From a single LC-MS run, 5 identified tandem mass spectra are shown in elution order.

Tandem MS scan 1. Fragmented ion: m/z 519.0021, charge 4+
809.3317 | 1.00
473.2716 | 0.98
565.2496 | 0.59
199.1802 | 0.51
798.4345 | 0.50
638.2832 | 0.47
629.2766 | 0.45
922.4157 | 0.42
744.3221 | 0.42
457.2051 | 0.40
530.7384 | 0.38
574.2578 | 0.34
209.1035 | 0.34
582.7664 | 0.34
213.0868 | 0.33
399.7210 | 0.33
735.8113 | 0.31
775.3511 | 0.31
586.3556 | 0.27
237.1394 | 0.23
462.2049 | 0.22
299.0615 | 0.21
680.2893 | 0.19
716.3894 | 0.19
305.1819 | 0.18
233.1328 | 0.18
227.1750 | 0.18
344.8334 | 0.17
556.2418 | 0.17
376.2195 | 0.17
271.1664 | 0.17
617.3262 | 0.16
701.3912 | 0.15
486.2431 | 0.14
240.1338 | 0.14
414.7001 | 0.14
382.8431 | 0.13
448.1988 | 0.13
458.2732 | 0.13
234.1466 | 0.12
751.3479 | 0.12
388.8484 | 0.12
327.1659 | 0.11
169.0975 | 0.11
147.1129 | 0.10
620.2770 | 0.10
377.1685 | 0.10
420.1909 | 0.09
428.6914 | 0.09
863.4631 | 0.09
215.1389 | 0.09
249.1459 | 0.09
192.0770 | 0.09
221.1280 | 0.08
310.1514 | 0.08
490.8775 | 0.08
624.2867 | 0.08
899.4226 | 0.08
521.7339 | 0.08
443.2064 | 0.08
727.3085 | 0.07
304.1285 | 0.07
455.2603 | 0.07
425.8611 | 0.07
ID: AHTQHSGHGFSQPDLPAASK
ID confidence: near certain
Modifications: none | Theoretical neutral mass: 2071.9824 Da | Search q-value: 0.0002
Interpreted peaks:
809.3317 | 1.00 "none"
473.2716 | 0.98 "y5"
565.2496 | 0.59 "b11-H2O++"
199.1802 | 0.51 "none"
798.4345 | 0.50 "y8"
638.2832 | 0.47 "b12++"
629.2766 | 0.45 "b12-H2O++"
922.4157 | 0.42 "none"
744.3221 | 0.42 "b14++"
457.2051 | 0.40 "b9++"
530.7384 | 0.38 "b10++"
574.2578 | 0.34 "b11++"
209.1035 | 0.34 "b2"
582.7664 | 0.34 "none"
213.0868 | 0.33 "internal PD"
399.7210 | 0.33 "y8++"
735.8113 | 0.31 "b14-NH3++"
775.3511 | 0.31 "none"
586.3556 | 0.27 "y6"
237.1394 | 0.23 "y5++"
462.2049 | 0.22 "none"
299.0615 | 0.21 "none"
680.2893 | 0.19 "none"
716.3894 | 0.19 "none"
305.1819 | 0.18 "y3"
233.1328 | 0.18 "none"
227.1750 | 0.18 "none"
344.8334 | 0.17 "none"
556.2418 | 0.17 "none"
376.2195 | 0.17 "y4"
271.1664 | 0.17 "none"
617.3262 | 0.16 "none"
701.3912 | 0.15 "none"
486.2431 | 0.14 "none"
240.1338 | 0.14 "internal PAA"
414.7001 | 0.14 "none"
382.8431 | 0.13 "none"
448.1988 | 0.13 "b9-H2O++"
458.2732 | 0.13 "none"
234.1466 | 0.12 "y2"
751.3479 | 0.12 "none"
388.8484 | 0.12 "none"
327.1659 | 0.11 "internal PAAS"
169.0975 | 0.11 "internal PA"
147.1129 | 0.10 "y1"
620.2770 | 0.10 "none"
377.1685 | 0.10 "none"
420.1909 | 0.09 "internal GFSQ"
428.6914 | 0.09 "b8++"
863.4631 | 0.09 "none"
215.1389 | 0.09 "none"
249.1459 | 0.09 "none"
192.0770 | 0.09 "none"
221.1280 | 0.08 "none"
310.1514 | 0.08 "b3"
490.8775 | 0.08 "none"
624.2867 | 0.08 "none"
899.4226 | 0.08 "none"
521.7339 | 0.08 "b10-H2O++"
443.2064 | 0.08 "none"
727.3085 | 0.07 "none"
304.1285 | 0.07 "none"
455.2603 | 0.07 "y5-H2O"
425.8611 | 0.07 "b12+++"

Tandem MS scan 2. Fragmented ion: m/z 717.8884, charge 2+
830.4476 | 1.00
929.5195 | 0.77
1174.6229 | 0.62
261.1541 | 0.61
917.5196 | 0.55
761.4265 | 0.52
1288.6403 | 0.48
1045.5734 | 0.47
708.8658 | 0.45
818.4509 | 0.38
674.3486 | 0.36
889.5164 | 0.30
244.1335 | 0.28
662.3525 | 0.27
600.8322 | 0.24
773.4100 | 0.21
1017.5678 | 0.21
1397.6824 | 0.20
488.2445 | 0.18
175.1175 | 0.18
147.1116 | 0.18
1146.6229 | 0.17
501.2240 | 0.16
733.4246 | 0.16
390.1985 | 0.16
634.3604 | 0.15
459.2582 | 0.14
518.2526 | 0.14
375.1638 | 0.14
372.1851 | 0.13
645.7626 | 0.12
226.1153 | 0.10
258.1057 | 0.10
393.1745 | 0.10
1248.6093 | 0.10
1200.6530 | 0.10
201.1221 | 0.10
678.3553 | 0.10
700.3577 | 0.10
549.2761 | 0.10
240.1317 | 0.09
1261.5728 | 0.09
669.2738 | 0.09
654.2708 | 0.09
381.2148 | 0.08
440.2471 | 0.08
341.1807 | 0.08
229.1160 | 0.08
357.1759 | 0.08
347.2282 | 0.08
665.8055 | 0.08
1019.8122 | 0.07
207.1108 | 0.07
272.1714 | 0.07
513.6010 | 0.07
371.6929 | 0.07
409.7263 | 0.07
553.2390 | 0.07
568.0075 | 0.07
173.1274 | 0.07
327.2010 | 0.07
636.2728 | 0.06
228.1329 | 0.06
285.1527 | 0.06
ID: RFSGTIVGVQENK
ID confidence: near certain
Modifications: none | Theoretical neutral mass: 1433.7627 Da | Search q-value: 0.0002
Interpreted peaks:
830.4476 | 1.00 "none"
929.5195 | 0.77 "none"
1174.6229 | 0.62 "b11"
261.1541 | 0.61 "y2"
917.5196 | 0.55 "b9"
761.4265 | 0.52 "b7"
1288.6403 | 0.48 "b12"
1045.5734 | 0.47 "b10"
708.8658 | 0.45 "precursor-H2O++"
818.4509 | 0.38 "b8"
674.3486 | 0.36 "y6"
889.5164 | 0.30 "a9"
244.1335 | 0.28 "y2-NH3"
662.3525 | 0.27 "b6"
600.8322 | 0.24 "none"
773.4100 | 0.21 "y7"
1017.5678 | 0.21 "none"
1397.6824 | 0.20 "none"
488.2445 | 0.18 "none"
175.1175 | 0.18 "none"
147.1116 | 0.18 "y1"
1146.6229 | 0.17 "a11"
501.2240 | 0.16 "y4-NH3"
733.4246 | 0.16 "none"
390.1985 | 0.16 "y3"
634.3604 | 0.15 "a6"
459.2582 | 0.14 "b9++"
518.2526 | 0.14 "y4"
375.1638 | 0.14 "none"
372.1851 | 0.13 "y3-H2O"
645.7626 | 0.12 "none"
226.1153 | 0.10 "none"
258.1057 | 0.10 "internal QE"
393.1745 | 0.10 "internal FSGT"
1248.6093 | 0.10 "none"
1200.6530 | 0.10 "none"
201.1221 | 0.10 "none"
678.3553 | 0.10 "none"
700.3577 | 0.10 "none"
549.2761 | 0.10 "b5"
240.1317 | 0.09 "none"
1261.5728 | 0.09 "none"
669.2738 | 0.09 "none"
654.2708 | 0.09 "none"
381.2148 | 0.08 "b7++"
440.2471 | 0.08 "none"
341.1807 | 0.08 "none"
229.1160 | 0.08 "none"
357.1759 | 0.08 "internal VQE"
347.2282 | 0.08 "none"
665.8055 | 0.08 "none"
1019.8122 | 0.07 "none"
207.1108 | 0.07 "none"
272.1714 | 0.07 "none"
513.6010 | 0.07 "none"
371.6929 | 0.07 "none"
409.7263 | 0.07 "b8++"
553.2390 | 0.07 "none"
568.0075 | 0.07 "none"
173.1274 | 0.07 "none"
327.2010 | 0.07 "none"
636.2728 | 0.06 "none"
228.1329 | 0.06 "internal VQ"
285.1527 | 0.06 "internal GVQ"

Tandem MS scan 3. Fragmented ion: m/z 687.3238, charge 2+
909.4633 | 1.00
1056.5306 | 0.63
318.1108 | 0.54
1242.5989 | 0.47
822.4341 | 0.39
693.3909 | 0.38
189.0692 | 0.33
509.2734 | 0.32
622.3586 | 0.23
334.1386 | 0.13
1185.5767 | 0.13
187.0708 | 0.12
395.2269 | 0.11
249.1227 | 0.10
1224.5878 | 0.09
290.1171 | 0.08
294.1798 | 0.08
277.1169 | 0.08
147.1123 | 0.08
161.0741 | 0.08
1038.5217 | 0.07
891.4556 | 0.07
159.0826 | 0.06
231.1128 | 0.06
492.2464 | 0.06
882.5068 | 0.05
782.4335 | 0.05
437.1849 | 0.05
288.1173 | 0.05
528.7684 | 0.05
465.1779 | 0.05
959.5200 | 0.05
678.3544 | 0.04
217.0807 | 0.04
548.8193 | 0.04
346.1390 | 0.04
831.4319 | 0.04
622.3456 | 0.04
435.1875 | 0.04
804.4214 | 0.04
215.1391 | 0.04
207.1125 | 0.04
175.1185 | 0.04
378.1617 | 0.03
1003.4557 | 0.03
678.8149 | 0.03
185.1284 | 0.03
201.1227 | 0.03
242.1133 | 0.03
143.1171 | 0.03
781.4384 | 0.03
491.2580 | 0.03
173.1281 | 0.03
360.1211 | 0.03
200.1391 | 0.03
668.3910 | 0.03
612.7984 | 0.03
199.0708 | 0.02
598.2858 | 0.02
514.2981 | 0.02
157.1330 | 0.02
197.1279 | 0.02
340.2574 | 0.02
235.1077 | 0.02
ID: MGEFSEAINTFK
ID confidence: near certain
Modifications: none | Theoretical neutral mass: 1372.6333 Da | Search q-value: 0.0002
Interpreted peaks:
909.4633 | 1.00 "y8"
1056.5306 | 0.63 "y9"
318.1108 | 0.54 "b3"
1242.5989 | 0.47 "y11"
822.4341 | 0.39 "y7"
693.3909 | 0.38 "y6"
189.0692 | 0.33 "b2"
509.2734 | 0.32 "y4"
622.3586 | 0.23 "y5"
334.1386 | 0.13 "internal GEF"
1185.5767 | 0.13 "y10"
187.0708 | 0.12 "internal GE"
395.2269 | 0.11 "y3"
249.1227 | 0.10 "internal TF"
1224.5878 | 0.09 "y11-H2O"
290.1171 | 0.08 "a3"
294.1798 | 0.08 "y2"
277.1169 | 0.08 "internal EF"
147.1123 | 0.08 "y1"
161.0741 | 0.08 "a2"
1038.5217 | 0.07 "y9-H2O"
891.4556 | 0.07 "y8-H2O"
159.0826 | 0.06 "none"
231.1128 | 0.06 "internal TF-H2O"
492.2464 | 0.06 "y4-NH3"
882.5068 | 0.05 "none"
782.4335 | 0.05 "none"
437.1849 | 0.05 "a4"
288.1173 | 0.05 "internal SEA"
528.7684 | 0.05 "y9++"
465.1779 | 0.05 "b4"
959.5200 | 0.05 "none"
678.3544 | 0.04 "none"
217.0807 | 0.04 "internal SE"
548.8193 | 0.04 "none"
346.1390 | 0.04 "none"
831.4319 | 0.04 "none"
622.3456 | 0.04 "none"
435.1875 | 0.04 "internal FSEA"
804.4214 | 0.04 "y7-H2O"
215.1391 | 0.04 "none"
207.1125 | 0.04 "internal FS-CO"
175.1185 | 0.04 "none"
378.1617 | 0.03 "none"
1003.4557 | 0.03 "none"
678.8149 | 0.03 "precursor-NH3++"
185.1284 | 0.03 "internal AI"
201.1227 | 0.03 "none"
242.1133 | 0.03 "none"
143.1171 | 0.03 "none"
781.4384 | 0.03 "none"
491.2580 | 0.03 "y4-H2O"
173.1281 | 0.03 "none"
360.1211 | 0.03 "none"
200.1391 | 0.03 "none"
668.3910 | 0.03 "none"
612.7984 | 0.03 "y11-H2O++"
199.0708 | 0.02 "internal SE-H2O"
598.2858 | 0.02 "none"
514.2981 | 0.02 "none"
157.1330 | 0.02 "internal AI-CO"
197.1279 | 0.02 "none"
340.2574 | 0.02 "none"
235.1077 | 0.02 "internal FS"

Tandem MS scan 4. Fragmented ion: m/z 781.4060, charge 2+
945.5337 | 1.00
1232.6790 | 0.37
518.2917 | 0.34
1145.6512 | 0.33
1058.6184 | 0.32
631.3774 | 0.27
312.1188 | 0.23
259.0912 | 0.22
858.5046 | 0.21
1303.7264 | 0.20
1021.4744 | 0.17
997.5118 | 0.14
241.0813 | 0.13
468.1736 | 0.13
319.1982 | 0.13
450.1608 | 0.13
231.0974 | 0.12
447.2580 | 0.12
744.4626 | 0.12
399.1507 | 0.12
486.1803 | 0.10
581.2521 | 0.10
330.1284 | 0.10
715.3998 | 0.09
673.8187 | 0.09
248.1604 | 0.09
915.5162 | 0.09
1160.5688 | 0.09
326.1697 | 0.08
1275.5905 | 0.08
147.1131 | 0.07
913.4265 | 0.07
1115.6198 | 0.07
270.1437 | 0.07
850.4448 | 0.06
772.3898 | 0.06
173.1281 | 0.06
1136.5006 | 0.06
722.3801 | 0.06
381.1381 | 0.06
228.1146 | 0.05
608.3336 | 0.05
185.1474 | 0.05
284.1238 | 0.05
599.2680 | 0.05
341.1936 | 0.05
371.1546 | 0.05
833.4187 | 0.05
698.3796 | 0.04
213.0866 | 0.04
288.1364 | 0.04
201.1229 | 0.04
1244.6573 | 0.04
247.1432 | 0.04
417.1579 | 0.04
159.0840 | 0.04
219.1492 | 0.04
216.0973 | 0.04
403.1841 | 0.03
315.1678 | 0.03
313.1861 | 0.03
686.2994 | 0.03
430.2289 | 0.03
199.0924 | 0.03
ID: EEASSISNIIAQATK
ID confidence: near certain
Modifications: none | Theoretical neutral mass: 1560.7995 Da | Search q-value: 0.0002
Interpreted peaks:
945.5337 | 1.00 "y9"
1232.6790 | 0.37 "y12"
518.2917 | 0.34 "y5"
1145.6512 | 0.33 "y11"
1058.6184 | 0.32 "y10"
631.3774 | 0.27 "y6"
312.1188 | 0.23 "b3-H2O"
259.0912 | 0.22 "b2"
858.5046 | 0.21 "y8"
1303.7264 | 0.20 "y13"
1021.4744 | 0.17 "none"
997.5118 | 0.14 "none"
241.0813 | 0.13 "b2-H2O"
468.1736 | 0.13 "none"
319.1982 | 0.13 "y3"
450.1608 | 0.13 "none"
231.0974 | 0.12 "a2"
447.2580 | 0.12 "y4"
744.4626 | 0.12 "y7"
399.1507 | 0.12 "b4-H2O"
486.1803 | 0.10 "b5-H2O"
581.2521 | 0.10 "none"
330.1284 | 0.10 "b3"
715.3998 | 0.09 "none"
673.8187 | 0.09 "none"
248.1604 | 0.09 "y2"
915.5162 | 0.09 "none"
1160.5688 | 0.09 "none"
326.1697 | 0.08 "none"
1275.5905 | 0.08 "none"
147.1131 | 0.07 "y1"
913.4265 | 0.07 "b9-H2O"
1115.6198 | 0.07 "none"
270.1437 | 0.07 "none"
850.4448 | 0.06 "none"
772.3898 | 0.06 "precursor-H2O++"
173.1281 | 0.06 "internal SI-CO"
1136.5006 | 0.06 "none"
722.3801 | 0.06 "none"
381.1381 | 0.06 "none"
228.1146 | 0.05 "none"
608.3336 | 0.05 "y12-NH3++"
185.1474 | 0.05 "none"
284.1238 | 0.05 "none"
599.2680 | 0.05 "b6-H2O"
341.1936 | 0.05 "none"
371.1546 | 0.05 "none"
833.4187 | 0.05 "none"
698.3796 | 0.04 "none"
213.0866 | 0.04 "none"
288.1364 | 0.04 "none"
201.1229 | 0.04 "internal SI"
1244.6573 | 0.04 "none"
247.1432 | 0.04 "none"
417.1579 | 0.04 "b4"
159.0840 | 0.04 "none"
219.1492 | 0.04 "none"
216.0973 | 0.04 "none"
403.1841 | 0.03 "none"
315.1678 | 0.03 "internal ISN"
313.1861 | 0.03 "internal IAQ"
686.2994 | 0.03 "b7-H2O"
430.2289 | 0.03 "y4-NH3"
199.0924 | 0.03 "none"

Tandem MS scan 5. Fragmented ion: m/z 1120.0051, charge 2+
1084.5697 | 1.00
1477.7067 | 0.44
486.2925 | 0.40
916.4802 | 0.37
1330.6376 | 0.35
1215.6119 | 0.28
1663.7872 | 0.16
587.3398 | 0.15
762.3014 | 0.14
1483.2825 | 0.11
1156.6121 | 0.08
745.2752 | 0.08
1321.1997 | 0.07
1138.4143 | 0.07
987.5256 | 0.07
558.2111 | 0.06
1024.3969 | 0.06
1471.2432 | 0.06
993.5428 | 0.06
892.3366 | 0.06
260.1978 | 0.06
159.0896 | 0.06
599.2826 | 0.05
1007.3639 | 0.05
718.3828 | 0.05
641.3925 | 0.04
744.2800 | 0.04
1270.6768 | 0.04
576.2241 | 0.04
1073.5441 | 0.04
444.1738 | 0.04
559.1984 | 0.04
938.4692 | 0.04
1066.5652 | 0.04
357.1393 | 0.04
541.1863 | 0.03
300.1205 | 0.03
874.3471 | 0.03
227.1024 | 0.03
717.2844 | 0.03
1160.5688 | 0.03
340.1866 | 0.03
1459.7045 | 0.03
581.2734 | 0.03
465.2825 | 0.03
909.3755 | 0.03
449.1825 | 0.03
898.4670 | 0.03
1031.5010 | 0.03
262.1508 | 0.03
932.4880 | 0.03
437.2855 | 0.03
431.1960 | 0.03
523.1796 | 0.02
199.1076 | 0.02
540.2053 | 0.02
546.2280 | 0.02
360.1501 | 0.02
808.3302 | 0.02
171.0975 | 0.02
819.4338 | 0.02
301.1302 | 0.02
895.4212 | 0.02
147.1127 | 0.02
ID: DTTGSNWFDMPAPTMTPELK
ID confidence: near certain
Modifications: none | Theoretical neutral mass: 2237.9973 Da | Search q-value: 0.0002
Interpreted peaks:
1084.5697 | 1.00 "y10"
1477.7067 | 0.44 "y13"
486.2925 | 0.40 "y4"
916.4802 | 0.37 "y8"
1330.6376 | 0.35 "y12"
1215.6119 | 0.28 "y11"
1663.7872 | 0.16 "y14"
587.3398 | 0.15 "y5"
762.3014 | 0.14 "b7"
1483.2825 | 0.11 "none"
1156.6121 | 0.08 "none"
745.2752 | 0.08 "b7-NH3"
1321.1997 | 0.07 "none"
1138.4143 | 0.07 "b10-NH3"
987.5256 | 0.07 "y9"
558.2111 | 0.06 "b6-H2O"
1024.3969 | 0.06 "b9"
1471.2432 | 0.06 "none"
993.5428 | 0.06 "none"
892.3366 | 0.06 "none"
260.1978 | 0.06 "y2"
159.0896 | 0.06 "imm(W)"
599.2826 | 0.05 "internal PAPTMT"
1007.3639 | 0.05 "none"
718.3828 | 0.05 "y6"
641.3925 | 0.04 "none"
744.2800 | 0.04 "none"
1270.6768 | 0.04 "none"
576.2241 | 0.04 "b6"
1073.5441 | 0.04 "none"
444.1738 | 0.04 "b5-H2O"
559.1984 | 0.04 "b6-NH3"
938.4692 | 0.04 "none"
1066.5652 | 0.04 "y10-H2O"
357.1393 | 0.04 "b4-H2O"
541.1863 | 0.03 "none"
300.1205 | 0.03 "b3-H2O"
874.3471 | 0.03 "none"
227.1024 | 0.03 "internal PE"
717.2844 | 0.03 "none"
1160.5688 | 0.03 "none"
340.1866 | 0.03 "internal PEL"
1459.7045 | 0.03 "y13-H2O"
581.2734 | 0.03 "none"
465.2825 | 0.03 "none"
909.3755 | 0.03 "b8"
449.1825 | 0.03 "internal WFD"
898.4670 | 0.03 "y8-H2O"
1031.5010 | 0.03 "none"
262.1508 | 0.03 "none"
932.4880 | 0.03 "none"
437.2855 | 0.03 "none"
431.1960 | 0.03 "internal PTMT"
523.1796 | 0.02 "none"
199.1076 | 0.02 "internal PT"
540.2053 | 0.02 "none"
546.2280 | 0.02 "none"
360.1501 | 0.02 "internal TGSN"
808.3302 | 0.02 "none"
171.0975 | 0.02 "none"
819.4338 | 0.02 "y7"
301.1302 | 0.02 "internal NW"
895.4212 | 0.02 "none"
147.1127 | 0.02 "y1"

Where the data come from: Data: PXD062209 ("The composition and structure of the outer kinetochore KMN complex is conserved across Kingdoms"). Source species: Arabidopsis thaliana. Arabidopsis cell cultures expressing GSrhino-tagged baits; GSrhino affinity pull-down, on-bead tryptic digestion; LC-MS/MS on Q Exactive; NSAF-based filtering against a control AP-MS dataset. Experimental condition: material: cell suspension culture; extract: GSrhino affinity purification, on-bead digest. Protein cleavage by trypsin. The spectra were recorded on Q Exactive.